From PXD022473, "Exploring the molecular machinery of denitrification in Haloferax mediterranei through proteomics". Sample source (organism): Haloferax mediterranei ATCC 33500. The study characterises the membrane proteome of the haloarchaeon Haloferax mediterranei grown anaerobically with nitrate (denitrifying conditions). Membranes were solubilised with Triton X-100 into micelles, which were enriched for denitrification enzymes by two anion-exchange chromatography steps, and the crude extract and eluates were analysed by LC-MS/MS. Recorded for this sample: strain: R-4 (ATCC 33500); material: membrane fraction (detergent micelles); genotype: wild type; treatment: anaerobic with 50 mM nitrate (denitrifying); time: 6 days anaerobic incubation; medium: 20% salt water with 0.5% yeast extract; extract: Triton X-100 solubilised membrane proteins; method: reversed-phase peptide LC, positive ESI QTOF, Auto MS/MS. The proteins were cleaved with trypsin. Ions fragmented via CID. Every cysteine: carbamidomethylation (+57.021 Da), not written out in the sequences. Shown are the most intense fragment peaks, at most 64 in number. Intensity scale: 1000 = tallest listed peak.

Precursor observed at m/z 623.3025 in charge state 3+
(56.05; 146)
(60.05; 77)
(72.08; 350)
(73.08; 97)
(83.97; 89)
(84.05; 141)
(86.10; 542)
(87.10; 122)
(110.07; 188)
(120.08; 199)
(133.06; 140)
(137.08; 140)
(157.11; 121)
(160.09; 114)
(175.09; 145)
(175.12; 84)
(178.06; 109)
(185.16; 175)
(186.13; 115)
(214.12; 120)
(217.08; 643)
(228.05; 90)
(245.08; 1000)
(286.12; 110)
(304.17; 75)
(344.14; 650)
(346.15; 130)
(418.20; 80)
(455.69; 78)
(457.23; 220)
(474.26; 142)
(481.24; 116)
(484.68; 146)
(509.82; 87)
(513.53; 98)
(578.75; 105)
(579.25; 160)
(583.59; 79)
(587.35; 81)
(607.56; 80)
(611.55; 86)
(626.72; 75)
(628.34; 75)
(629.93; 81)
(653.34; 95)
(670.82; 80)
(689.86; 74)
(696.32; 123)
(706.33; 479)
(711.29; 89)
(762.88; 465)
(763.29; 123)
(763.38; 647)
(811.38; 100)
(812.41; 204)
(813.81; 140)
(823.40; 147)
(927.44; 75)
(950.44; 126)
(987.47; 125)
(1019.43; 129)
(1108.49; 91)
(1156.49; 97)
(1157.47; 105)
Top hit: DEVIAAIHEEADWVDR (90%)
Molecular formula: C81H122N22O29
Theoretical neutral mass: 1866.8748 Da
Bond coverage: 6 of 15
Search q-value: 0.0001
Taxon: Haloferax mediterranei
Observed mass: 1866.886 Da
Ion assignments:
  72.08 Imm-V
  84.05 Imm-E-H2O
  86.10 Imm-L/I
  110.07 Imm-H
  157.11 y1-H2O
  217.08 a2
  245.08 b2
  344.14 b3
  457.23 b4
  578.75 y9++
  670.82 y11++
  706.33 y12++
  762.88 y13++
  763.38 y13++ 13C
  812.41 y14++
  1019.43 y8
  1156.49 y9